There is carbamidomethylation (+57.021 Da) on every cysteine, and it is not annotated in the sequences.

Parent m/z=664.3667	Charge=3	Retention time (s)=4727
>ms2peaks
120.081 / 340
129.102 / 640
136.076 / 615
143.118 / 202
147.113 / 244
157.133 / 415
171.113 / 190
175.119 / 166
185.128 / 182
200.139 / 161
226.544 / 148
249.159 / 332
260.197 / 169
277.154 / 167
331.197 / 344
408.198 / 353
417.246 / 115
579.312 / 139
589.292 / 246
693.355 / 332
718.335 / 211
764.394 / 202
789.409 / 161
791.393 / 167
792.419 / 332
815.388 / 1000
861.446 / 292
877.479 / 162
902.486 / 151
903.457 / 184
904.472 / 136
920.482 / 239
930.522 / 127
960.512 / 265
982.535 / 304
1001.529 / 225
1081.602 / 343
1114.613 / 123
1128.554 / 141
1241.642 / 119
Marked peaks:
129.102 → y1-H2O
136.076 → immonium Y
157.133 → a2
331.197 → y3
120.081 → immonium F
693.355 → y6
147.113 → y1
1001.529 → b9
764.394 → y7
185.128 → b2
791.393 → b7
877.479 → y8
579.312 → y5
1114.613 → b10
Call: AIADKYEPLLLANTFPSK, very high, 99%
Modifications: none; Elemental formula: C93H147N21O27; Calculated mass: 1990.0775 Da; Error: +0.4 ppm; Explained intensity: 40%; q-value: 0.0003; Taxon: Fervidobacterium pennivorans; Observed mass: 1990.078 Da
Likely co-fragmented peptide: AKYGVQVDVIQVNFGDIK (3+, m/z 665.03): b2 200.139, y2 260.197, y7 792.419, b8 861.446, y8 920.482, b9 960.512

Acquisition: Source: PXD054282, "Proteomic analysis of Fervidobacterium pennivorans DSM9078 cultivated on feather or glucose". Biological source: Fervidobacterium pennivorans DSM 9078. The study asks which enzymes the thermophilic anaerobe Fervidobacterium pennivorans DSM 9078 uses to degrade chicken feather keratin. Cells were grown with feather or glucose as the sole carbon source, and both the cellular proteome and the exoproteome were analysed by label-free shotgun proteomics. The sample: strain: DSM 9078; genome: CP003260. Peptides were generated by digestion with trypsin. The data come from Orbitrap Exploris 480.